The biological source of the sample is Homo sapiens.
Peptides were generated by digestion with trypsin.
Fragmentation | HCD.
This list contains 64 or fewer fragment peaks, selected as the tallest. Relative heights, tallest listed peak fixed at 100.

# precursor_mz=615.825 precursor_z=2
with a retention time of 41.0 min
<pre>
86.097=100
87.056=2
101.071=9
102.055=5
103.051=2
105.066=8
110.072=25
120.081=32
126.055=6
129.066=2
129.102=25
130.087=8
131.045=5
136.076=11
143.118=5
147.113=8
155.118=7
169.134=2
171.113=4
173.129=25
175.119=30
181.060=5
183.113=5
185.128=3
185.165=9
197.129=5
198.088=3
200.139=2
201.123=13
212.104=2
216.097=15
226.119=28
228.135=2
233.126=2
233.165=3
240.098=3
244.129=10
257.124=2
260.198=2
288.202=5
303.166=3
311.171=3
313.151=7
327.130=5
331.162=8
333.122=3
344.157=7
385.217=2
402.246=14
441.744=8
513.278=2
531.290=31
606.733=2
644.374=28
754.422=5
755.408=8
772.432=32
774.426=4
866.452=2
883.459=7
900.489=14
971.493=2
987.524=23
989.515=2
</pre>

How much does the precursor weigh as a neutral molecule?
1229.635 Da, obtained as 2 × (m/z − 1.00728).

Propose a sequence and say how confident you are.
{"[Carbamyl]-SLSQQIENIR": 0.99}

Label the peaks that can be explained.
immonium L/I	86.097
immonium N	87.056
immonium Q	101.071
immonium E	102.055
a(1)	103.051
b(1)	131.045
int LS-CO	173.129
y(1)	175.119
int LS-H2O	183.113
int SQ-H2O	198.088
int NI-CO	200.139
int LS	201.123
int SQ	216.097
b(2)-H2O	226.119
int NI	228.135
b(2)	244.129
int QQ	257.124
y(2)	288.202
a(3)	303.166
b(3)-H2O	313.151
b(3)	331.162
int SQQ	344.157
y(3)-NH3	385.217
y(3)	402.246
y(7)-H2O++	441.744
y(4)-H2O	513.278
y(4)	531.290
y(5)	644.374
y(6)-H2O	754.422
y(6)-NH3	755.408
y(6)	772.432
y(7)-NH3	883.459
y(7)	900.489
y(8)	987.524

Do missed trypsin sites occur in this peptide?
None were missed.